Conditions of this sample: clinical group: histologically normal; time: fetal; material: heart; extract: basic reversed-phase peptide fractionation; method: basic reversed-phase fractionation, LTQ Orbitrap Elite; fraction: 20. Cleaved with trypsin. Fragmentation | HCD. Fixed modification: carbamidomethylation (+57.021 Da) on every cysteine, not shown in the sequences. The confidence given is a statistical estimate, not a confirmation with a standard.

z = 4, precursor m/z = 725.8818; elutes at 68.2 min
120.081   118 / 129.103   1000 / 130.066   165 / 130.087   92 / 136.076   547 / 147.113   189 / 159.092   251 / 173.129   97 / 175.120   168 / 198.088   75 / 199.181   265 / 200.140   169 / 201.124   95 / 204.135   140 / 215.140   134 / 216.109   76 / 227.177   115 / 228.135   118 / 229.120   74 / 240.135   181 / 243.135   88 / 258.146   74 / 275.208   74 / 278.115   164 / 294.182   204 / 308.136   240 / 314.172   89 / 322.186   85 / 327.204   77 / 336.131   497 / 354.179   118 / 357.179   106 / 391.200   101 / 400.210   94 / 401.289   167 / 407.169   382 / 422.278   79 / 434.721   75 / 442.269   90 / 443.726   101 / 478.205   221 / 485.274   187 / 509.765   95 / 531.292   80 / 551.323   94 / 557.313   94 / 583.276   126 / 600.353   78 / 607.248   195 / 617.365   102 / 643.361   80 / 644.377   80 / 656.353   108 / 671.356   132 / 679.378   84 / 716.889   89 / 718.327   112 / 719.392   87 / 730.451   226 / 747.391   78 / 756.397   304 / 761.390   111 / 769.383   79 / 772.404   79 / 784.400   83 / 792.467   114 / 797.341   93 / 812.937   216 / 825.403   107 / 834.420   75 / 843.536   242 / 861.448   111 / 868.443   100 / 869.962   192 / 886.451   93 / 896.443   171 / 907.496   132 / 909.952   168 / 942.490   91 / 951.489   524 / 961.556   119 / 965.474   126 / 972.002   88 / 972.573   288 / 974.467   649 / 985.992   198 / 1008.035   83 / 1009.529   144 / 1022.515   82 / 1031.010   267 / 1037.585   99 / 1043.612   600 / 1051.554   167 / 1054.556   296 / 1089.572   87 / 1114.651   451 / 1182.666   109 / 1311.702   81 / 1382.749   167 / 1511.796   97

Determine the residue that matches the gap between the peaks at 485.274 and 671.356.
A difference of 186.082 is observed; it matches tryptophan (W), residue mass 186.079.

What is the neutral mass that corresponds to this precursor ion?
2899.498 Da, calculated as (m/z − 1.00728) × 4.

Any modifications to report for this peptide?
Yes (carbamylation on the N-terminus).

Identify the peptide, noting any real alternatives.
[+43.0058]-AKELWQSIYNLEAEKFDLQEKFK, confident

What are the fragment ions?
129.103 y1-H2O; 136.076 immonium Y; 951.489 y15++; 756.397 y12++; 1054.556 y8; 159.092 immonium W; 812.937 y13++; 294.182 y2; 869.962 y14++; 147.113 y1; 485.274 b4; 1051.554 y17++; 1382.749 y11; 907.496 y7; 671.356 b5; 120.081 immonium F; 354.179 b3-H2O; 792.467 y6; 861.448 y14-NH3++; 1182.666 y9; 656.353 y10++; 357.179 internal-NLE; 443.726 b7++; 391.200 b6-H2O++; 868.443 b7-H2O; 1511.796 y12; 400.210 b6++; 551.323 y4; 557.313 internal-KELW; 886.451 b7; 130.087 y1-NH3; 942.490 y15-H2O++; 314.172 internal-LEA; 679.378 y5; 1008.035 y16++; 1311.702 y10; 643.361 a5; 422.278 y3; 747.391 y12-H2O++; 434.721 b7-H2O++